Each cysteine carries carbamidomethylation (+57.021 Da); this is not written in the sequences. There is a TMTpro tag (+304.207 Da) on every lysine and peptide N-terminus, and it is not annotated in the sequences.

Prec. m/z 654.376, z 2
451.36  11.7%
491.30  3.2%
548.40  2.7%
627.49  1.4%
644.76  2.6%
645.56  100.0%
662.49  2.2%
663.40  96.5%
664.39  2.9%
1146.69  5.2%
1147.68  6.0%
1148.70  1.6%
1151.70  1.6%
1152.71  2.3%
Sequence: GEGDPPK - 0.98
Chemical formula: C45[13C]14H96N10[15N]4O18 | Share of listed intensity explained: 48% | Bond coverage: 3 of 6 | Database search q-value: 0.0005 | Protein match: Peptidyl-prolyl cis-trans isomerase (DEJ46_31850, A0A5P2AYP8) | Position in protein: 54-60 | Protein's organism: Streptomyces venezuelae | Measured neutral mass: 1306.737 Da
Fragment annotation: 451.36 is y1 | 491.30 is b2 | 627.49 is y3-H2O | 663.40 is b4 | 664.39 is b4 M+1

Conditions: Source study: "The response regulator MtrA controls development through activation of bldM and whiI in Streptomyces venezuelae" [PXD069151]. Species: Streptomyces venezuelae. Experimental condition: strain: NRRL B-65442; material: mycelium from agar colonies; time: 5 days; mixed channels: wild type and mtrA deletion, each on MYM agar and R2YE agar; genome: NZ_CP018074.1. enzyme=trypsin. Instrument = Orbitrap Eclipse; fragmentation = CID. Fragment tolerance: 0.5 m/z.